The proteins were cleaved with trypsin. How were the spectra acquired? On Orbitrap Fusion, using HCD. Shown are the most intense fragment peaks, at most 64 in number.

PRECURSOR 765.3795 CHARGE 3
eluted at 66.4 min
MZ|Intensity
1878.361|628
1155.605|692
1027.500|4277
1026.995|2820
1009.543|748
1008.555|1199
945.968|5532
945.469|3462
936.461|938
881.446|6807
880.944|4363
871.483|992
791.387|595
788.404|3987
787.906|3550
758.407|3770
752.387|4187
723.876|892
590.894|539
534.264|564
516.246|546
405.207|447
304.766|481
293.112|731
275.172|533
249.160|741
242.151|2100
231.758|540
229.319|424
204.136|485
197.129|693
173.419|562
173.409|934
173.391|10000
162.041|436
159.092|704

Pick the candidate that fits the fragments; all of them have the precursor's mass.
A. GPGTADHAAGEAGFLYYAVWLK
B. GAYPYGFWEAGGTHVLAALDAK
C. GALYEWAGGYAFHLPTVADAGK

Answer: C
b and y ion matches: 0 for A, 0 for B and 16 for C.

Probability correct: 0.99
Fragment assignments:
m/z 881.446: y17^2 M+1
m/z 945.968: y18^2 M+1
m/z 880.944: y17^2
m/z 1027.500: y19^2 M+1
m/z 752.387: y15^2
m/z 788.404: y16^2 M+1
m/z 758.407: y8
m/z 787.906: y16^2
m/z 945.469: y18^2
m/z 1026.995: y19^2
m/z 242.151: b3
m/z 1008.555: y10
m/z 871.483: y9
m/z 936.461: y18-H2O^2
m/z 723.876: y14^2
m/z 159.092: immonium W
m/z 1155.605: y11
m/z 791.387: b7
m/z 534.264: b5
m/z 516.246: b5-H2O
m/z 275.172: y3
m/z 204.136: y2
m/z 405.207: b4